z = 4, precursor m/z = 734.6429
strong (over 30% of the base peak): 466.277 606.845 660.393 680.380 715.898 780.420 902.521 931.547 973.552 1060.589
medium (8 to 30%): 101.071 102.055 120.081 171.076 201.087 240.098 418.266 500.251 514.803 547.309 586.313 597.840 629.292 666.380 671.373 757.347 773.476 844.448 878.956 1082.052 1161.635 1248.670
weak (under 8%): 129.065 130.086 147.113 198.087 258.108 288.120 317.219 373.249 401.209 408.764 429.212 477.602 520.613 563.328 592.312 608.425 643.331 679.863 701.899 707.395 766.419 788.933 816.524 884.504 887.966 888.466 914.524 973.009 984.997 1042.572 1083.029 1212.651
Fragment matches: 101.071 [immonium Q] | 102.055 [immonium E] | 120.081 [immonium F] | 130.086 [y1-NH3+] | 147.113 [y1+] | 201.087 [AE internal] | 240.098 [EQ-H2O internal] | 258.108 [EQ internal] | 288.120 [SAE internal] | 317.219 [y3+] | 373.249 [b6++] | 408.764 [b7++] | 418.266 [y4+] | 429.212 [PPSF internal] | 466.277 [b8++] | 477.602 [b13+++] | 500.251 [PPSFA internal] | 514.803 [b9++] | 520.613 [b14+++] | 547.309 [y5+] | 563.328 [b10++] | 592.312 [b16+++] | 597.840 [b11-H2O++] | 606.845 [b11++] | 608.425 [b5+] | 629.292 [PPSFAE internal] | 660.393 [y6+] | 671.373 [b12-H2O++] | 679.863 [y13-H2O++] | 680.380 [b12++] | 715.898 [b13++] | 773.476 [y7+] | 780.420 [b14++] | 816.524 [b7+] | 844.448 [b15++] | 878.956 [b16-H2O++] | 884.504 [y8-H2O+] | 887.966 [b16++] | 888.466 [b16++ isotope] | 902.521 [y8+] | 914.524 [b8-NH3+] | 931.547 [b8+] | 973.009 [b18-H2O++] | 973.552 [y9+] | 1042.572 [y10-H2O+] | 1060.589 [y10+] | 1082.052 [b20++] | 1161.635 [y11+] | 1248.670 [y12+]
Call: LRKPIHADPPSFAEQSTSAEILETGIK (very high)
Monoisotopic mass: 2934.5451 Da
Backbone bonds with an ion: 21 of 26
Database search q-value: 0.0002
Taxon: Saccharomyces cerevisiae
Precursor neutral mass: 2934.542 Da
Residues the ladder does not order: L1-I5, G25-I26

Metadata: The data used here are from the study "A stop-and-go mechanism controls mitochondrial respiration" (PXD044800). Sample from Saccharomyces cerevisiae. Conditions of this sample: material: mitochondria. For digestion, trypsin was used. MS instrument: Orbitrap Exploris 480.